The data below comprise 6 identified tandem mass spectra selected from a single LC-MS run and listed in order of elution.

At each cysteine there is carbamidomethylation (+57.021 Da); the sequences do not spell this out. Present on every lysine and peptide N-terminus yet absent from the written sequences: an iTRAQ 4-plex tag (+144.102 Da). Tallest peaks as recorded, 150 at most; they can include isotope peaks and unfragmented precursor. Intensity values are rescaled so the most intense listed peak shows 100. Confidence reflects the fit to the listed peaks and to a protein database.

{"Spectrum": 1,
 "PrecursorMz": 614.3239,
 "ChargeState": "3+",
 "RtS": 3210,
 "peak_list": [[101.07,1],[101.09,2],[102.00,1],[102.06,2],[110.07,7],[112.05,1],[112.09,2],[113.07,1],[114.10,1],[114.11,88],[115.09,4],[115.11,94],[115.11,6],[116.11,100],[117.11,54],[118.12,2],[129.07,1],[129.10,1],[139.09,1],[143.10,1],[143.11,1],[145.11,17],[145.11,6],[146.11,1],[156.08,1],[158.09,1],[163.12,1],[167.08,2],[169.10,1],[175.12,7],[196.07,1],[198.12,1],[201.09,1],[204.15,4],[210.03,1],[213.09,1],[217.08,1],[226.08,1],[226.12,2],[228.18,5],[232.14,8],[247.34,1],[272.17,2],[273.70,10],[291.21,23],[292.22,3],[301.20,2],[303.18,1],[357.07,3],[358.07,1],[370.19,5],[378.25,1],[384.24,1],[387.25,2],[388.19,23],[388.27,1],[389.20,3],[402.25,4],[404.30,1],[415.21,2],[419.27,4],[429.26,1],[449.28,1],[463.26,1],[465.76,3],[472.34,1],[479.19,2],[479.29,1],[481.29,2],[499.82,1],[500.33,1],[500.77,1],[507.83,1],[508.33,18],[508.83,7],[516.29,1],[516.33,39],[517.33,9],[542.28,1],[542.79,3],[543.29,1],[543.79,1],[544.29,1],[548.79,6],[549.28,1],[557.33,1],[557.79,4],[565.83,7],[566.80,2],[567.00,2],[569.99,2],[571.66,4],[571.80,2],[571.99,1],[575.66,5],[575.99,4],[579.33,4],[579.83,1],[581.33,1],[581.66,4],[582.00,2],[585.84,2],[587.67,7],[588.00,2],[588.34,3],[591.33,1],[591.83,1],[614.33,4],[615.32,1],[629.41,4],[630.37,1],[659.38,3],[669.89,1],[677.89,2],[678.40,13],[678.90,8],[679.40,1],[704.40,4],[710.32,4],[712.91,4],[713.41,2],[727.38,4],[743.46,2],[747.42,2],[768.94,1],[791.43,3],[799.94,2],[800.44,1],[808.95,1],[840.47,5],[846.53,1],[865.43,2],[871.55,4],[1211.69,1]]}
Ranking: {"SSS[Phospho]PQDKNLPQK": "95%"}
Molecular formula: C67[13C]9H130N20[15N]3O27P; Cleavages seen: 9 of 11
Explained peaks:
  101.07 Imm-Q
  114.11 reporter ion
  115.11 reporter ion
  115.11 reporter ion
  116.11 reporter ion
  117.11 reporter ion
  118.12 reporter ion isotope
  145.11 tag ion
  146.11 y1++
  198.12 internal PQ-CO
  204.15 a1
  226.12 internal PQ
  232.14 b1
  291.21 y1
  292.22 y1 isotope
  387.25 internal KN
  388.19 b3-H3PO4
  389.20 b3-H3PO4 isotope
  402.25 y2-NH3
  419.27 y2
  499.82 y6-NH3++
  500.33 internal KNL
  500.77 b7-H3PO4++
  508.33 y6++
  508.83 y6++ isotope
  516.29 internal QDK
  516.33 y3
  517.33 y3 isotope
  557.33 y7-NH3++
  557.79 b8-H3PO4++
  565.83 y7++
  581.66 precursor-H3PO4+++
  582.00 precursor-H3PO4+++ isotope
  614.33 precursor+++
  629.41 y4
  669.89 y9-NH3++
  678.40 y9++
  678.90 y9++ isotope
  679.40 y9++ 2nd isotope
  712.91 y10-H3PO4++
  713.41 y10-H3PO4++ isotope
  727.38 internal PQDKN
  743.46 y5
  840.47 internal PQDKNL

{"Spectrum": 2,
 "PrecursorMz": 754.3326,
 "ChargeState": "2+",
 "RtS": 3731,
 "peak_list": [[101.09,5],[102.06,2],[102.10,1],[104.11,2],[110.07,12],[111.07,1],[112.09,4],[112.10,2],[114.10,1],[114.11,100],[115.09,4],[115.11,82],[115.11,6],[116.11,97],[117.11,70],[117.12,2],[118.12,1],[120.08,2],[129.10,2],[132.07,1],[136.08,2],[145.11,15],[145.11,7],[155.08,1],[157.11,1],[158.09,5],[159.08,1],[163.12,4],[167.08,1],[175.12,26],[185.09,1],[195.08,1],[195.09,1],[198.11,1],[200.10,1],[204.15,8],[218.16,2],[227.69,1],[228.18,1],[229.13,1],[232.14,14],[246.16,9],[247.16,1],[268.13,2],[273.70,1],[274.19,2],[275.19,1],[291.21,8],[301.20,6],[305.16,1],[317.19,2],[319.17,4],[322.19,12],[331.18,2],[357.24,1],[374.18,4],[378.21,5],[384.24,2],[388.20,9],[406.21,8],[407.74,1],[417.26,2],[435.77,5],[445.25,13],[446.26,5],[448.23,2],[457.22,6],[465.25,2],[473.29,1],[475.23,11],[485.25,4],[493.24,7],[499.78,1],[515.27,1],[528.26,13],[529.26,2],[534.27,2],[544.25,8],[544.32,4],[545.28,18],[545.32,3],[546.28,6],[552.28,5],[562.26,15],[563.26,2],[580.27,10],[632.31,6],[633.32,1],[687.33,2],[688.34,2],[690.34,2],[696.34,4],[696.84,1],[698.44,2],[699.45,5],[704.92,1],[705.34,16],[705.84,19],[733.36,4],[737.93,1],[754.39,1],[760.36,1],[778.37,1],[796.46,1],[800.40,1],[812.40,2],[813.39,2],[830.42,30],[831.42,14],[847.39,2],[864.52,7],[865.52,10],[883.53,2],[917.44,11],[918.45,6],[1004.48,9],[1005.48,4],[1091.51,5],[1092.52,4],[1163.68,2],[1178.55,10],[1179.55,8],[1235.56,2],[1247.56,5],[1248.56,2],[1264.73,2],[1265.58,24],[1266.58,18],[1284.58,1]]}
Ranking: {"SSSSSPTSPGS[Phospho]FR": "98%"}
Molecular formula: C56[13C]3H95N17[15N]O26P; Cleavages seen: 8 of 12
Explained peaks:
  112.09 Imm-R-NH3
  114.11 reporter ion
  115.11 reporter ion
  115.11 reporter ion
  116.11 reporter ion
  117.11 reporter ion
  117.12 reporter ion
  118.12 reporter ion isotope
  120.08 Imm-F
  145.11 tag ion
  155.08 internal PG
  157.11 y1-H2O
  158.09 y1-NH3
  167.08 internal SP-H2O
  175.12 y1
  185.09 internal SP
  204.15 a1
  232.14 b1
  305.16 y2-NH3
  319.17 b2
  322.19 y2
  378.21 a3
  388.20 b3-H2O
  406.21 b3
  448.23 y4-H3PO4
  465.25 a4
  475.23 b4-H2O
  493.24 b4
  545.28 y5-H3PO4
  546.28 y5-H3PO4 isotope
  552.28 a5
  562.26 b5-H2O
  563.26 b5-H2O isotope
  580.27 b5
  632.31 y6-H3PO4
  633.32 y6-H3PO4 isotope
  705.34 precursor-H3PO4++
  705.84 precursor-H3PO4++ isotope
  733.36 y7-H3PO4
  760.36 b7-H2O
  778.37 b7
  830.42 y8-H3PO4
  831.42 y8-H3PO4 isotope
  847.39 b8-H2O
  917.44 y9-H3PO4
  918.45 y9-H3PO4 isotope
  1004.48 y10-H3PO4
  1005.48 y10-H3PO4 isotope
  1091.51 y11-H3PO4
  1092.52 y11-H3PO4 isotope
  1178.55 y12-H3PO4
  1179.55 y12-H3PO4 isotope
  1235.56 b12-H3PO4

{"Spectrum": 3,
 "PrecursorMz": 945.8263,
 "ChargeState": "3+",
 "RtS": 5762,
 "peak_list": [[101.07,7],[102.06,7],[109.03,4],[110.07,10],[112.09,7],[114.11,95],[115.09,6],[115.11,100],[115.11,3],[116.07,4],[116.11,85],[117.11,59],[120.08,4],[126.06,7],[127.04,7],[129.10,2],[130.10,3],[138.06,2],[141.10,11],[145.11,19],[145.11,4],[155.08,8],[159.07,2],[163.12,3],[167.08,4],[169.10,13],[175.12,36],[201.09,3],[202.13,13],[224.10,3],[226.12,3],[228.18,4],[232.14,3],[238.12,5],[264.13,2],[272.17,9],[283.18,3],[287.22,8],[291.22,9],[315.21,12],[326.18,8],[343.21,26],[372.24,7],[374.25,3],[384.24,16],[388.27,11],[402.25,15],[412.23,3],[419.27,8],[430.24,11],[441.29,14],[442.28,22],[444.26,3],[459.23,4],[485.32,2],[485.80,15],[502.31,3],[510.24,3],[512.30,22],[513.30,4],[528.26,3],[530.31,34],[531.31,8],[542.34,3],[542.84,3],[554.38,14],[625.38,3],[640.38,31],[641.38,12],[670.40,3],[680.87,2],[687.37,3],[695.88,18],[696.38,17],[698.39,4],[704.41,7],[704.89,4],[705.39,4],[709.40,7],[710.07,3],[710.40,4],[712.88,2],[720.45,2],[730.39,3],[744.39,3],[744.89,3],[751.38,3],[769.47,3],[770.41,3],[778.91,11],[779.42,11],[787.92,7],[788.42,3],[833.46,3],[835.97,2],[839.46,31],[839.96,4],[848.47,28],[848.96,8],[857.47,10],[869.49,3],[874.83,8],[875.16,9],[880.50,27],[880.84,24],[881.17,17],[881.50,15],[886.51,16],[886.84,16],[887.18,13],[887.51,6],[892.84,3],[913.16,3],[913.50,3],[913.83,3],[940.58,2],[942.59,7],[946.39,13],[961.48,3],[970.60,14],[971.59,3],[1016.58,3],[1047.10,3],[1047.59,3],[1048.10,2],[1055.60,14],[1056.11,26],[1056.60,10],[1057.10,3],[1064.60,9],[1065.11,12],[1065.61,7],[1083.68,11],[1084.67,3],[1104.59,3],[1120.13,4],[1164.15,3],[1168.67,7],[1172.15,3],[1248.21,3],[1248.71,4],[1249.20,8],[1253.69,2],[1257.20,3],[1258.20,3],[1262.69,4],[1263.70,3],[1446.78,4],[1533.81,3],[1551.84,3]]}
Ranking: {"GLSQPAKLPS[Phospho]PAQTQRS[Phospho]PLSPAR": "95%"}
Molecular formula: C111[13C]6H201N35[15N]2O40P2; Cleavages seen: 11 of 22
Explained peaks:
  101.07 Imm-Q
  112.09 Imm-R-NH3
  114.11 reporter ion
  115.11 reporter ion
  115.11 reporter ion
  116.11 reporter ion
  117.11 reporter ion
  145.11 tag ion
  175.12 y1
  202.13 b1
  287.22 a2
  315.21 b2
  326.18 y3-NH3
  343.21 y3
  374.25 a3
  384.24 b3-H2O
  402.25 b3
  412.23 y4-H2O
  430.24 y4
  441.29 internal PAK
  485.80 b7++
  502.31 a4
  512.30 b4-H2O
  513.30 b4-H2O isotope
  530.31 b4
  531.31 b4 isotope
  542.34 b8++
  542.84 b8++ isotope
  554.38 internal PAKL
  625.38 b10-H3PO4++
  640.38 y6
  641.38 y6 isotope
  670.40 a6
  695.88 y13-H3PO4++
  696.38 y13-H3PO4++ isotope
  698.39 b6
  709.40 y7-H3PO4
  710.40 y7-H3PO4 isotope
  913.16 precursor-H3PO4+++
  913.50 precursor-H3PO4+++ isotope
  913.83 precursor-H3PO4+++ 2nd isotope
  970.60 b7
  971.59 b7 isotope
  1083.68 b8
  1084.67 b8 isotope
  1104.59 y19-H3PO4++

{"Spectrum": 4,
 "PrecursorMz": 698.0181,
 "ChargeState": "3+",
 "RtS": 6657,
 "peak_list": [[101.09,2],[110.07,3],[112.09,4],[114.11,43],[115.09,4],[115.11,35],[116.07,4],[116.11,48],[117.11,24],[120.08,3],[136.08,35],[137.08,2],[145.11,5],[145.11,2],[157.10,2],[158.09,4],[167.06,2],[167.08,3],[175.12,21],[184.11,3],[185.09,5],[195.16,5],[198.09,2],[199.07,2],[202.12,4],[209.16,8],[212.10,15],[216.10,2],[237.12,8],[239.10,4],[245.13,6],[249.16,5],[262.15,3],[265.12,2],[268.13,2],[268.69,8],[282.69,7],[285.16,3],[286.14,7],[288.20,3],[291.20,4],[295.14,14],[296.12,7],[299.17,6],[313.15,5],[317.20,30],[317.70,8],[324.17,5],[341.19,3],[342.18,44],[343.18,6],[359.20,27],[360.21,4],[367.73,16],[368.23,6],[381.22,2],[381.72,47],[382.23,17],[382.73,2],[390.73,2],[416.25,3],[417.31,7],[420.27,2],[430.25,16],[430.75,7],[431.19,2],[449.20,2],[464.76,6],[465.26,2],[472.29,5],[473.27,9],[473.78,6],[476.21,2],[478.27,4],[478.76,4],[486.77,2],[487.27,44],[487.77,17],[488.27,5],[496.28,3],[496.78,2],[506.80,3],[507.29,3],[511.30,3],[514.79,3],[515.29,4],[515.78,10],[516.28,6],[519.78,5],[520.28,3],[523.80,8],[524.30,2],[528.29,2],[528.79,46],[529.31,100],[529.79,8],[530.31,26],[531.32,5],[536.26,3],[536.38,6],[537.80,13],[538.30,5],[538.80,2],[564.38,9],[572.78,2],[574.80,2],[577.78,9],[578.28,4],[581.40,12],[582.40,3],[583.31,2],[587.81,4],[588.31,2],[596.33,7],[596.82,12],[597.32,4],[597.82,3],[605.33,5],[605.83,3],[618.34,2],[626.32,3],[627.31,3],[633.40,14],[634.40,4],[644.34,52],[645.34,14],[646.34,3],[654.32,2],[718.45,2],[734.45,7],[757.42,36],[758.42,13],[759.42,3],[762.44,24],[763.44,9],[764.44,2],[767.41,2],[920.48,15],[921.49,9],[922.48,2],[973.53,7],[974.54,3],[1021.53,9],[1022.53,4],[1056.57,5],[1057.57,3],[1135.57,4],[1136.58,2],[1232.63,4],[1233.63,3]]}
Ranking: {"KFS[Phospho]EPNTYIDGLPSR": "99%"}
Molecular formula: C85[13C]6H143N22[15N]2O30P; Cleavages seen: 13 of 14
Explained peaks:
  112.09 Imm-R-NH3
  114.11 reporter ion
  115.11 reporter ion
  116.11 reporter ion
  117.11 reporter ion
  120.08 Imm-F
  136.08 Imm-Y
  137.08 Imm-Y isotope
  145.11 tag ion
  157.10 internal PS-CO
  158.09 y1-NH3
  167.08 internal PS-H2O
  175.12 y1
  184.11 internal PN-CO
  185.09 internal PS
  198.09 internal NT-H2O
  209.16 b1++
  212.10 internal PN
  216.10 internal NT
  237.12 internal TY-CO
  245.13 y2-NH3
  262.15 y2
  265.12 internal TY
  282.69 b2++
  286.14 internal IDG
  295.14 internal PNT-H2O
  313.15 internal PNT
  317.20 b3-H3PO4++
  317.70 b3-H3PO4++ isotope
  341.19 y3-H2O
  342.18 y3-NH3
  343.18 y3-NH3 isotope
  359.20 y3
  360.21 y3 isotope
  381.72 b4-H3PO4++
  382.23 b4-H3PO4++ isotope
  382.73 b4-H3PO4++ 2nd isotope
  417.31 b1
  430.25 b5-H3PO4++
  430.75 b5-H3PO4++ isotope
  449.20 internal YIDG
  472.29 y4
  476.21 internal PNTY
  487.27 b6-H3PO4++
  487.77 b6-H3PO4++ isotope
  488.27 b6-H3PO4++ 2nd isotope
  511.30 y5-H2O
  529.31 y5
  530.31 y5 isotope
  531.32 y5 2nd isotope
  536.26 b6++
  536.38 a2
  537.80 b7-H3PO4++
  538.30 b7-H3PO4++ isotope
  538.80 b7-H3PO4++ 2nd isotope
  564.38 b2
  577.78 b7-H2O++
  578.28 b7-H2O++ isotope
  626.32 y6-H2O
  627.31 y6-NH3
  633.40 b3-H3PO4
  634.40 b3-H3PO4 isotope
  644.34 y6
  645.34 y6 isotope
  646.34 y6 2nd isotope
  757.42 y7
  758.42 y7 isotope
  759.42 y7 2nd isotope
  762.44 b4-H3PO4
  763.44 b4-H3PO4 isotope
  764.44 b4-H3PO4 2nd isotope
  920.48 y8
  921.49 y8 isotope
  922.48 y8 2nd isotope
  973.53 b6-H3PO4
  974.54 b6-H3PO4 isotope
  1021.53 y9
  1022.53 y9 isotope
  1135.57 y10
  1136.58 y10 isotope
  1232.63 y11
  1233.63 y11 isotope

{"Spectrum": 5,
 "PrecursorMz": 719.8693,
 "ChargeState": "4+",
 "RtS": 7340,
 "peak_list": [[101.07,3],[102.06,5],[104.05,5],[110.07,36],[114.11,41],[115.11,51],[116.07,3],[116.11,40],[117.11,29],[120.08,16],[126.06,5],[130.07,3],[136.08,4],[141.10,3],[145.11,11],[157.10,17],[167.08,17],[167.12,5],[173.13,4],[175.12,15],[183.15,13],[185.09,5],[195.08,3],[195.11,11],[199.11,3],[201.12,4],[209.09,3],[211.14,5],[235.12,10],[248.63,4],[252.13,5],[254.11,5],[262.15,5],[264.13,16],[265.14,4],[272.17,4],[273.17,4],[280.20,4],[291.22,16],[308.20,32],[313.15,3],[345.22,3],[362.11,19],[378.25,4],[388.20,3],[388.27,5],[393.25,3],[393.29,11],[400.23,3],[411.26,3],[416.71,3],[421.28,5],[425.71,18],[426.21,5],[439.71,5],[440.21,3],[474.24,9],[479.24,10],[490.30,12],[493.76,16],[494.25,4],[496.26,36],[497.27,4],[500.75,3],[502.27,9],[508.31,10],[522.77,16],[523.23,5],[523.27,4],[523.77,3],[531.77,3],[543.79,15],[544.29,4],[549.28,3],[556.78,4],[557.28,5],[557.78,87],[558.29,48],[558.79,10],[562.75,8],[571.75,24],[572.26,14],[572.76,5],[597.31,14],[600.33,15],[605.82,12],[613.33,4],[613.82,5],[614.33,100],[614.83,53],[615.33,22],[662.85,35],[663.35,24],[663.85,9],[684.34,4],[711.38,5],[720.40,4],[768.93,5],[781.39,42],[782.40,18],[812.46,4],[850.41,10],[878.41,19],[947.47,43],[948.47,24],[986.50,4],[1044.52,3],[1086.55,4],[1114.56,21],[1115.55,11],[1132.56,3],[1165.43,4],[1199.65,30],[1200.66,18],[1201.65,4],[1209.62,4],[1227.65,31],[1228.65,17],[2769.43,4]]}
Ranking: {"QDLRAEEQLPPLLSPPS[Phospho]PSTPHSR": "99%"}
Molecular formula: C119[13C]3H199N35[15N]O42P; Cleavages seen: 15 of 23
Explained peaks:
  101.07 Imm-Q
  102.06 Imm-E
  110.07 Imm-H
  114.11 reporter ion
  115.11 reporter ion
  116.11 reporter ion
  117.11 reporter ion
  145.11 tag ion
  157.10 internal SP-CO
  167.08 internal SP-H2O
  167.12 internal PP-CO
  173.13 internal LS-CO
  175.12 y1
  183.15 internal LP-CO
  185.09 internal SP
  195.11 internal PP
  199.11 internal TP
  201.12 internal LS
  211.14 internal LP
  235.12 internal PH
  248.63 y4++
  262.15 y2
  273.17 b1
  308.20 internal LPP
  362.11 internal PPS[Phospho]
  388.20 b2
  411.26 internal PLLS
  421.28 internal LPPL
  425.71 y8-H3PO4++
  426.21 y8-H3PO4++ isotope
  474.24 y9-H3PO4++
  479.24 y4-NH3
  493.76 b7++
  494.25 b7++ isotope
  496.26 y4
  497.27 y4 isotope
  508.31 internal PPLLS
  522.77 y10-H3PO4++
  523.23 y9++
  523.27 y10-H3PO4++ isotope
  523.77 y10-H3PO4++ 2nd isotope
  549.28 b8-NH3++
  557.78 b8++
  558.29 b8++ isotope
  558.79 b8++ 2nd isotope
  562.75 y10-H2O++
  571.75 y10++
  572.26 y10++ isotope
  572.76 y10++ 2nd isotope
  597.31 y5
  605.82 b9-NH3++
  614.33 b9++
  614.83 b9++ isotope
  615.33 b9++ 2nd isotope
  662.85 b10++
  663.35 b10++ isotope
  663.85 b10++ 2nd isotope
  684.34 y6
  711.38 b11++
  781.39 y7
  782.40 y7 isotope
  850.41 y8-H3PO4
  947.47 y9-H3PO4
  948.47 y9-H3PO4 isotope
  986.50 b7
  1044.52 y10-H3PO4
  1114.56 b8
  1115.55 b8 isotope
  1199.65 a9
  1200.66 a9 isotope
  1227.65 b9
  1228.65 b9 isotope

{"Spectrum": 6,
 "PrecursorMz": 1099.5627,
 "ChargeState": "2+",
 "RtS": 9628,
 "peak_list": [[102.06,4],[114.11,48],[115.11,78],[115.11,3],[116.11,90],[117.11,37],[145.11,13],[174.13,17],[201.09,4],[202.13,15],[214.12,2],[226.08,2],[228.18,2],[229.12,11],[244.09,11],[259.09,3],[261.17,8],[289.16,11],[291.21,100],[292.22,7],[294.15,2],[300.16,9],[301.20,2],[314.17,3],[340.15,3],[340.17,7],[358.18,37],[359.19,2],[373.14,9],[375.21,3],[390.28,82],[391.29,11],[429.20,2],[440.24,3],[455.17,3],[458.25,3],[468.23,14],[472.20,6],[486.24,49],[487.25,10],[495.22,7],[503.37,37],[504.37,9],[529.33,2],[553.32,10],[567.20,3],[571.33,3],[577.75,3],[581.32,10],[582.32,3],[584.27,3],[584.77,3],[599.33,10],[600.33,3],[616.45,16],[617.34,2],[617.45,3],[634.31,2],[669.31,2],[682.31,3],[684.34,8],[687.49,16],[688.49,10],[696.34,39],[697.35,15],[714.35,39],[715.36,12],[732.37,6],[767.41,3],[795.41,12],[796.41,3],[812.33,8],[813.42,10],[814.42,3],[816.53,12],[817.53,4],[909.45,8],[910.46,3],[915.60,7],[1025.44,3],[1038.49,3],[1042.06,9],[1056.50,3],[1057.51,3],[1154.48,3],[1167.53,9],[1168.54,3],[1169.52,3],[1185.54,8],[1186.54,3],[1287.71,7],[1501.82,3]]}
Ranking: {"GSS[Phospho]QLDVNEEVEALIVK": "98%"}
Molecular formula: C86[13C]6H157N22[15N]2O35P; Cleavages seen: 14 of 16
Explained peaks:
  102.06 Imm-E
  114.11 reporter ion
  115.11 reporter ion
  115.11 reporter ion
  116.11 reporter ion
  117.11 reporter ion
  145.11 tag ion
  174.13 a1
  201.09 internal EA
  202.13 b1
  214.12 internal VN
  226.08 internal NE-H2O
  229.12 internal LD
  244.09 internal NE
  259.09 internal EE
  261.17 a2
  289.16 b2
  291.21 y1
  292.22 y1 isotope
  300.16 internal VEA
  314.17 internal EAL
  358.18 b3-H3PO4
  359.19 b3-H3PO4 isotope
  373.14 internal NEE
  390.28 y2
  391.29 y2 isotope
  429.20 internal EVEA
  472.20 internal VNEE
  486.24 b4-H3PO4
  487.25 b4-H3PO4 isotope
  503.37 y3
  504.37 y3 isotope
  567.20 b4-NH3
  599.33 b5-H3PO4
  600.33 b5-H3PO4 isotope
  616.45 y4
  617.45 y4 isotope
  687.49 y5
  688.49 y5 isotope
  714.35 b6-H3PO4
  715.36 b6-H3PO4 isotope
  812.33 b6
  813.42 b7-H3PO4
  814.42 b7-H3PO4 isotope
  816.53 y6
  817.53 y6 isotope
  915.60 y7
  1025.44 b8
  1056.50 b9-H3PO4
  1057.51 b9-H3PO4 isotope
  1154.48 b9
  1185.54 b10-H3PO4
  1186.54 b10-H3PO4 isotope
  1287.71 y10
  1501.82 y12

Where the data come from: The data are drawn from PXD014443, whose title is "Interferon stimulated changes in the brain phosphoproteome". The sample was sourced from Mus musculus. The sample was digested using trypsin. The instrument in this experiment was Q Exactive.